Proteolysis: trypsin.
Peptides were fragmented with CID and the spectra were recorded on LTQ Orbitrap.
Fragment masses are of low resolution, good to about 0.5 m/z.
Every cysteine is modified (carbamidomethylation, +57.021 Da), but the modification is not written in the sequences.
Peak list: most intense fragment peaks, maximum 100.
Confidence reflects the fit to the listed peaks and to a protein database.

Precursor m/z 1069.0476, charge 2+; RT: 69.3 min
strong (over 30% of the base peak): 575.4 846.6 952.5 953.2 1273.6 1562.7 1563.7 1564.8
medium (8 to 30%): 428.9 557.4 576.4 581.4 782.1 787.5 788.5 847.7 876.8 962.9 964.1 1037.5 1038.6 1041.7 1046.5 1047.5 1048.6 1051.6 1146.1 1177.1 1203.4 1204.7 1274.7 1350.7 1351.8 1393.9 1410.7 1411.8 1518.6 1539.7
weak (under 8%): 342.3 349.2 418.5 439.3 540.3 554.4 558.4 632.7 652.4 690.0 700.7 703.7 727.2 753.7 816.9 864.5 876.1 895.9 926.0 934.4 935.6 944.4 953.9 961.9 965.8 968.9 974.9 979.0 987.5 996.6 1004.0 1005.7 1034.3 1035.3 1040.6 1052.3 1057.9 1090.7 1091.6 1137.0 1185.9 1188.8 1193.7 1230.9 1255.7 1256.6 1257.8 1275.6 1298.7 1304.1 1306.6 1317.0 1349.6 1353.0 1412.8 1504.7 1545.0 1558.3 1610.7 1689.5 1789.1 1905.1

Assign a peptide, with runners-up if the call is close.
1. TIGDVLKHPELFPDPEDSK (confidence 0.99)

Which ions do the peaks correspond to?
349.2,y3
557.4,y5-H2O
558.4,y5-H2O iso1
575.4,y5
576.4,y5 iso1
581.4,b6-H2O
782.1,b14(2+)
787.5,y7
846.6,b8-H2O
847.7,b8-H2O iso1
864.5,b8
876.1,y15(2+)
934.4,y8
952.5,b17(2+)
1047.5,y9
1048.6,y9 iso1
1090.7,b10
1091.6,b10 iso1
1273.6,y11
1274.7,y11 iso1
1350.7,b12
1410.7,y12
1411.8,y12 iso1
1545.0,b14-H2O
1562.7,b14
1563.7,b14 iso1
1789.1,b16

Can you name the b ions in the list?
b8, b10, b12, b14, b16 and b17.

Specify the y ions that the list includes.
y3, y5, y7, y8, y9, y11, y12 and y15.

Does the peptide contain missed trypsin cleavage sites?
Missed cleavages: 1; C-terminal to K7.